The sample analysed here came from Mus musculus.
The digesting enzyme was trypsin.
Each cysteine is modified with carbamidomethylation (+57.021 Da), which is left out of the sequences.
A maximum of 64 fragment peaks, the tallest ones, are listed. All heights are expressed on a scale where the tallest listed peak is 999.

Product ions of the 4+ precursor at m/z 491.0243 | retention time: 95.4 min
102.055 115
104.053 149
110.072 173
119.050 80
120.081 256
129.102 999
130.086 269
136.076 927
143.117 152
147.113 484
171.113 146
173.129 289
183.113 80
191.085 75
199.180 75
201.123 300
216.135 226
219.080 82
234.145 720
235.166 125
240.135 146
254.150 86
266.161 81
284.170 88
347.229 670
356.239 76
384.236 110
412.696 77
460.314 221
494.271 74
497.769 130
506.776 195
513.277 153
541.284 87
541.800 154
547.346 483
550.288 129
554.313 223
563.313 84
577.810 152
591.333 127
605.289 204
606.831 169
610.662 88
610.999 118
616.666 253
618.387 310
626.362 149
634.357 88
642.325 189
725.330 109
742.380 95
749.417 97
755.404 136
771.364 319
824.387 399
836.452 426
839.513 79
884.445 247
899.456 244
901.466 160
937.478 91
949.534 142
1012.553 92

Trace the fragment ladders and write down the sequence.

Precursor m/z 491.0243 at 4+ works out to 1960.068 Da neutral mass.

Series: y; read from: C-terminus; start: water plus a proton (19.018):
y1 147.113: +128.095 = K
y2 234.145: +87.032 = S
y3 347.229: +113.084 = L/I
y4 460.314: +113.085 = L/I
y5 547.346: +87.032 = S
y6 618.387: +71.041 = A
y7 749.417: +131.030 = M
y8 836.452: +87.035 = S
y9 949.534: +113.082 = L/I
Remainder from the last y ion to MH+: 1011.54 = a stretch of undetermined residues

b series, N-terminal end first, starting from the mass of a proton (1.007):
b 384.236: +383.229 = a stretch of undetermined residues
b 626.362: +242.126 = a gap that may be E + L/I, or K + N (this step gives no order)
b 755.404: +129.042 = E
b 884.445: +129.041 = E
b 1012.553: +128.108 = K

Result: <gap 383.229><gap 242.126>EEKLSMASLLSK, incomplete where a mass is shown. L stands for leucine or isoleucine, which have the same mass.

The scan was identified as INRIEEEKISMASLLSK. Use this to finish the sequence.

The gap of 383.229 is INR, calculated 383.228.
The gap of 242.126 is IE, calculated 242.127.
Calculated mass 1960.066 Da; observed 1960.068 Da.

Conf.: very strong, 99%
Fragment annotation: y1-H2O at 129.102; y2 at 234.145; y3 at 347.229; y1 at 147.113; y5 at 547.346; y8 at 836.452; y6 at 618.387; internal-IS at 201.123; internal-IS-CO at 173.129; y1-NH3 at 130.086; y16^3 at 616.666; b7 at 884.445; y2-H2O at 216.135; b9-H2O^2 at 554.313; y4 at 460.314; b8^2 at 506.776; b10^2 at 606.831; internal-NRIE at 513.277; imm(M) at 104.053; b5 at 626.362; y9 at 949.534; b6 at 755.404; b8-H2O^2 at 497.769; imm(E) at 102.055; b3 at 384.236; y7 at 749.417; b13-H2O^2 at 742.380; b8 at 1012.553; b9^2 at 563.313; internal-SM at 219.080; internal-IS-H2O at 183.113; a3 at 356.239; internal-SM-CO at 191.085